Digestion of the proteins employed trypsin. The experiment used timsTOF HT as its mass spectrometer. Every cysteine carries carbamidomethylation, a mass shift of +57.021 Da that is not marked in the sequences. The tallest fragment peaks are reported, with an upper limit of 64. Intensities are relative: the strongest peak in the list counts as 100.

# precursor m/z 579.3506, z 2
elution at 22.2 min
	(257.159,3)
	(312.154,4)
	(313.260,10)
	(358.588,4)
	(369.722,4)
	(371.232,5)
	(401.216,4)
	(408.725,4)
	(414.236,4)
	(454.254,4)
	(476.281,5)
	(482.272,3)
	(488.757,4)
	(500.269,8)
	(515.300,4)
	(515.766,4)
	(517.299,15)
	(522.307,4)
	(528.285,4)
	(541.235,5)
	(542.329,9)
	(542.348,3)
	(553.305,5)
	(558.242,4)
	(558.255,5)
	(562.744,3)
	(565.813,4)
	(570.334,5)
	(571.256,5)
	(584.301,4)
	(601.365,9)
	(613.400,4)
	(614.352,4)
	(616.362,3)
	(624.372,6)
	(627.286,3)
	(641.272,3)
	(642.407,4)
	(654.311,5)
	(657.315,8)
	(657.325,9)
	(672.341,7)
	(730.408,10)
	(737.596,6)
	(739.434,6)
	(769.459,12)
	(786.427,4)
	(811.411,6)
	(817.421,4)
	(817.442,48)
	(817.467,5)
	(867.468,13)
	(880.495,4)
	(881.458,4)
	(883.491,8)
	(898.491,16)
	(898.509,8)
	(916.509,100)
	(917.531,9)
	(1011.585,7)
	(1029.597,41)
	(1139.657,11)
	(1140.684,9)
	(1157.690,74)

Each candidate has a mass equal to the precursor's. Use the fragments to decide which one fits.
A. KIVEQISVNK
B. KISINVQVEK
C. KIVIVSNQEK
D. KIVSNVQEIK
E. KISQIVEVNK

The answer is D, KIVSNVQEIK. A count of matched b and y ions gives 5 for A, 4 for B, 5 for C, 11 for D and 4 for E.

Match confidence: high, 99%
Fragment assignments: y8 (916.509), parent (1157.690), y7 (817.442), y9 (1029.597), b8 (898.491), y4 (517.299), b7 (769.459), a3 (313.260), y6 (730.408), b5 (542.329), y4-NH3 (500.269), b9 (1011.585), b6-NH3 (624.372), parent-H2O²⁺ (570.334), y3-H2O (371.232), IVSN internal (414.236), y9²⁺ (515.300), b8-H2O (880.495), y5 (616.362)